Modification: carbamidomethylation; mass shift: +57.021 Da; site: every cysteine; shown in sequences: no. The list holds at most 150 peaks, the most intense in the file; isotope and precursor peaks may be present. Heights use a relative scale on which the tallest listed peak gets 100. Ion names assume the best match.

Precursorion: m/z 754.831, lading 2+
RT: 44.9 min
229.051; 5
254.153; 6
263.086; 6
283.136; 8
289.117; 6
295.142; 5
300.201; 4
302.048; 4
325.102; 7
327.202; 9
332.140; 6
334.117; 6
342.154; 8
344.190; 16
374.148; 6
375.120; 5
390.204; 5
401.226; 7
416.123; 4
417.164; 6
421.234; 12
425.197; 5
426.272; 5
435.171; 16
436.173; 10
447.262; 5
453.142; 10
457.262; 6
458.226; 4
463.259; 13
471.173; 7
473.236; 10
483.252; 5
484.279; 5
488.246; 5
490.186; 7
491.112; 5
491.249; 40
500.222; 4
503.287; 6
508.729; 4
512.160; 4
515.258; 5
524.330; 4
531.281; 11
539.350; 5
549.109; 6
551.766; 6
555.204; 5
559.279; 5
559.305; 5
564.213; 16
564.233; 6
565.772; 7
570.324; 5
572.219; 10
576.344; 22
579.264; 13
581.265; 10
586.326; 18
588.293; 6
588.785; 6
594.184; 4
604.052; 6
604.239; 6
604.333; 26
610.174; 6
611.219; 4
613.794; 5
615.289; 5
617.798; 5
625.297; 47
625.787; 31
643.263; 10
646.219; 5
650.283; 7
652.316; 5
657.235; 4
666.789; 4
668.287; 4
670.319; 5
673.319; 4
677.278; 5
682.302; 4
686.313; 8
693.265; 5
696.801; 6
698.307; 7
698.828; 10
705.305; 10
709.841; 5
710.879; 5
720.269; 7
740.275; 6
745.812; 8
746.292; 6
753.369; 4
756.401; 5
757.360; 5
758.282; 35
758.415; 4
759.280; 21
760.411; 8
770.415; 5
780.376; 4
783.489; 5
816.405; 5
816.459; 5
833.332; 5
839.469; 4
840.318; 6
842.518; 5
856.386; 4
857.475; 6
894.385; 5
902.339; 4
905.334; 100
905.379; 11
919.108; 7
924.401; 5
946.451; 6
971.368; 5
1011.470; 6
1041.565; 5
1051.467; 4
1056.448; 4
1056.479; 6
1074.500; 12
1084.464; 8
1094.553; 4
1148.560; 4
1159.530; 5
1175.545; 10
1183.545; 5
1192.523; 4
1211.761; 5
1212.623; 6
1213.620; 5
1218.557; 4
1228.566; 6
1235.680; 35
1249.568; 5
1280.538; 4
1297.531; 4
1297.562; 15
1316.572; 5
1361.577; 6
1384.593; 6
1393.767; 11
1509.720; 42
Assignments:
y2 +DE	263.086
y4 +TA	435.171
y5 +E	564.213
y8 +PDE	905.334
b4	491.249
b5 +L	604.333
b7 +PD	816.405
b9 +EE	1074.500
b10 +T	1175.545
y4-18	417.164
b4-18	473.236
b5-18	586.326
b9-18	1056.479
b11-18	1228.566
int(FEL)	390.204
int(PDEE)	471.173
int(PDEET)	572.219
Peptide call: LTFELPDEETADE, confident
Modifications: none | Calculated mass: 1507.6566 Da | Share of listed intensity explained: 23% | Cleavages seen: 7 of 12 | Protein: Flagellar FliL protein (fliL, B8GXB6) | Position in protein: 132-144 | Taxon: Caulobacter vibrioides | Precursor neutral mass: 1507.647 Da

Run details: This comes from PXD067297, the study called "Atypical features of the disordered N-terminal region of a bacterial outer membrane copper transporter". The sample was taken from Caulobacter vibrioides NA1000. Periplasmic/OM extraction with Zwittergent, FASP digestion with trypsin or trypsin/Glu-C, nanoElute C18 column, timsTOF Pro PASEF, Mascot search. The enzyme used for digestion was trypsin. The measurements were made on timsTOF Pro.